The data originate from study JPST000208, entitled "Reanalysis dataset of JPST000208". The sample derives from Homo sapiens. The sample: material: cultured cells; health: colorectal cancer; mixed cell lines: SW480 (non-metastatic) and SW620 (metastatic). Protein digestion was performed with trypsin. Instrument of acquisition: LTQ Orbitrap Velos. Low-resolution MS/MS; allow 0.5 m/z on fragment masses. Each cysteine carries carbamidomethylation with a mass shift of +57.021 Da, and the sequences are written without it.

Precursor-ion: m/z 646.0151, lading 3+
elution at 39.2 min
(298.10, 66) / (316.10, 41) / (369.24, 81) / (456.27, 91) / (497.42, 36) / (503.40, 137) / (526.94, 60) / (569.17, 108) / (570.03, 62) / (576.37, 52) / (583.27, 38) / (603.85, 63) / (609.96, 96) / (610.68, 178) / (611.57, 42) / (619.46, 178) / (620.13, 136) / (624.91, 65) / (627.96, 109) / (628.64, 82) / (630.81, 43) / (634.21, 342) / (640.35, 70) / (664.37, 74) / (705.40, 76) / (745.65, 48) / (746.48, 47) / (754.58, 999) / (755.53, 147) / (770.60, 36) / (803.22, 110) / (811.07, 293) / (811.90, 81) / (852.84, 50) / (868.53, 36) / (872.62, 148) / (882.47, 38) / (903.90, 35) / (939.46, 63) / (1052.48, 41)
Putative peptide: EWIPRPPEKYALSGHR 99%
Chemical formula: C89H134N26O23 | Mass error: +6.2 ppm | Share of listed intensity explained: 48% | Bond coverage: 8 of 15 | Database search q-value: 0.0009 | Measured neutral mass: 1935.023 Da | Order not fixed by the main ion series: P4-R5, P6-E8, K9-A11, G14-R16
Peaks accounted for: y3 = 369.24, y4 = 456.27, y5 = 569.17, y11++ = 627.96, y13++ = 754.58, y14++ = 811.07, y15++ = 903.90, b2 = 316.10, b8++ = 503.40, b2-H2O = 298.10, b5-H2O = 664.37, b15-H2O++ = 872.62